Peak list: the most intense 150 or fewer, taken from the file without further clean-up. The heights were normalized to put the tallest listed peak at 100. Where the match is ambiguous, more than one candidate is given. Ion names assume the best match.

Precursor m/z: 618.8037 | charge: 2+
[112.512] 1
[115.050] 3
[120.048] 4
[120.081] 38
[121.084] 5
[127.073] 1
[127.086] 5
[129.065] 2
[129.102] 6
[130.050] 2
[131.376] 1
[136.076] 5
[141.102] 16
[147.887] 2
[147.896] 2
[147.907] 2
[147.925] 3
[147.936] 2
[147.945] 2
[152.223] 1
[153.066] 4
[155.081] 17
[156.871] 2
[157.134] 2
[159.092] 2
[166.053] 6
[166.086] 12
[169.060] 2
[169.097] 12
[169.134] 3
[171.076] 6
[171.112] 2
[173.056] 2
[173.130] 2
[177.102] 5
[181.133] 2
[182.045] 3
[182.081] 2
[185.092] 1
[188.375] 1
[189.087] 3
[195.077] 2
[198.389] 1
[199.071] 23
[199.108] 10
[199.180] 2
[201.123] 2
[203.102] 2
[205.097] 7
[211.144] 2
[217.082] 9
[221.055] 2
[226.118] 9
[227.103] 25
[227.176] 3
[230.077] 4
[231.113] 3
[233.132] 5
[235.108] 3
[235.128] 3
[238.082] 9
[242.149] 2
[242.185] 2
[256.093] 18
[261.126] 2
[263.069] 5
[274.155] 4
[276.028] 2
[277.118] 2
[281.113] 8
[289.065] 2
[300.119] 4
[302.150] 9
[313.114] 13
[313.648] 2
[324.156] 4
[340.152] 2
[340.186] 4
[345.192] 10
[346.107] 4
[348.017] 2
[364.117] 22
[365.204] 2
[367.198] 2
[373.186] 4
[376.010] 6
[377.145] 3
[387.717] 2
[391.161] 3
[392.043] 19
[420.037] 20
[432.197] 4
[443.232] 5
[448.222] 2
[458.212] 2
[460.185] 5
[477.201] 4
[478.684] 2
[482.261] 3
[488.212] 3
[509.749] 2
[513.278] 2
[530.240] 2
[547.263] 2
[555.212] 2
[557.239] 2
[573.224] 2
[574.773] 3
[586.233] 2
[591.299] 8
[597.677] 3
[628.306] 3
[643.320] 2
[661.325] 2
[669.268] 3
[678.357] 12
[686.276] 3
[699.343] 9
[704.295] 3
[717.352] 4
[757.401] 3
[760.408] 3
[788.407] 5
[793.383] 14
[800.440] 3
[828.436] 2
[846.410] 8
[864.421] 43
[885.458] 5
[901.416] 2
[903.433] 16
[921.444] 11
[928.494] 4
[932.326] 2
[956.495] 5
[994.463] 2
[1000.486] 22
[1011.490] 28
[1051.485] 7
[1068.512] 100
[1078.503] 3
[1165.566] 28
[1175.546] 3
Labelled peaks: y1 +F at 166.086, y2 +D at 281.113, y5 +RLQ at 678.357, y6 +D at 793.383, y7 +A at 864.421, y8 +F at 1011.490, y9 +G at 1068.512, y10 +P at 1165.566, b2 +AP at 169.097, b3 +G at 226.118, b4 +F at 373.186, b8 at 828.436, b9 +Q at 956.495, y3-H2O at 391.161, y5-NH3 at 661.325, y7-H2O at 846.410, y8-NH3 at 994.463, y9-NH3 at 1051.485, y10-NH3²⁺ at 574.773, a2 at 141.102, a4 at 345.192, a8 at 800.440, a9 at 928.494, int(PG-CO) at 127.086, int(PG) at 155.081, int(GF-CO) at 177.102, int(GF) at 205.097, int(LQ) at 242.149, int(PGF) at 302.150, int(PGFAD) at 488.212, int(DRLQ) at 513.278, immonium F at 120.081, immonium F iso1 at 121.084
Leading candidate: APGFADRLQDF - confident, 99%
Modified residues: none
Chemical formula: C56H81N15O17
Share of listed intensity explained: 46%
From protein: Malate dehydrogenase (CELE_VF13D12L.3, G5EDW8)
Order not fixed by the main ion series: R7-L8

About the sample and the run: Material from Caenorhabditis elegans was analysed. Sample conditions: strain: syp-4::ha(ie29); gfp::cosa-1(meIs8); genotype: HA-tagged SYP-4, GFP-tagged COSA-1; material: meiotic nuclei from germline; time: young adult (48 hours after L1); medium: peptone-enriched nematode growth medium with E. coli OP50; treatment: bait: anti-HA antibody (SYP-4::HA); extract: anti-HA immunoprecipitation, in-gel digestion. Proteolysis: chymotrypsin.